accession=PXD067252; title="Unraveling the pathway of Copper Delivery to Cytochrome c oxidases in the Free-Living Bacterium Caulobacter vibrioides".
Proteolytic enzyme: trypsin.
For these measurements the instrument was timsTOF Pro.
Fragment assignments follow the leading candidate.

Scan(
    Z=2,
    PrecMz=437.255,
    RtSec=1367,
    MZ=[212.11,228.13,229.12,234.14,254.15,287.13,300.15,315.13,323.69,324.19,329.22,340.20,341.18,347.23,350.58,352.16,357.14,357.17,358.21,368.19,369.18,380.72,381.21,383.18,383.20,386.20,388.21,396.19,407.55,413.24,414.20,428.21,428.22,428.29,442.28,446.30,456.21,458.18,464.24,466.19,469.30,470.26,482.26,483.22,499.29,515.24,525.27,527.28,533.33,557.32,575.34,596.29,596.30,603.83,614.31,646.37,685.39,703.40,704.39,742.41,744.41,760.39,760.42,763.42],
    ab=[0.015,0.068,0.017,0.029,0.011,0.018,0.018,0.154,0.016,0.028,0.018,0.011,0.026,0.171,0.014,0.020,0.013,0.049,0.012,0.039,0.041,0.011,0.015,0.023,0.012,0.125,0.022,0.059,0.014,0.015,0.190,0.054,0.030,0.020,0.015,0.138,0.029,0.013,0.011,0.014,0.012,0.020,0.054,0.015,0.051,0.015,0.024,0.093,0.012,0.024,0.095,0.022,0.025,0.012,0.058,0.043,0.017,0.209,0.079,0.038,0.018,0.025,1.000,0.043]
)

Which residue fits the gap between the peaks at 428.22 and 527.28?
The residue matching the gap of 99.06 is valine (V), residue mass 99.07.

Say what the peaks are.
ion	m/z
y2 +SK	234.14
y3 +L	347.23
y4 +V	446.30
y5 +E	575.34
y6 +A	646.37
y6++	323.69
y7 +G	703.40
y8 +G	760.42
y8++	380.72
b3 +IGG	228.13
b5 +AE	428.22
b6 +V	527.28
y3-H2O	329.22
y4-H2O	428.29
y5-H2O	557.32
y7-H2O	685.39
y8-H2O	742.41
internal EV	229.12
internal AEV	300.15
internal GGAE	315.13
internal AEVL	413.24

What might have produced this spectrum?
#1 IGGAEVLSK	99%

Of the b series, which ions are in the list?
b3, b5 and b6.

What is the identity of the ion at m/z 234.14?
At m/z 234.14: y2, corresponding to the last 2 residues (SK), charge 1+.

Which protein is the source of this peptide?
Major facilitator superfamily transporter (CCNA_00025, A0A0H3C3L7), residues 403 to 411.

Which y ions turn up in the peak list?
y2, y3, y4, y5, y6, y7 and y8.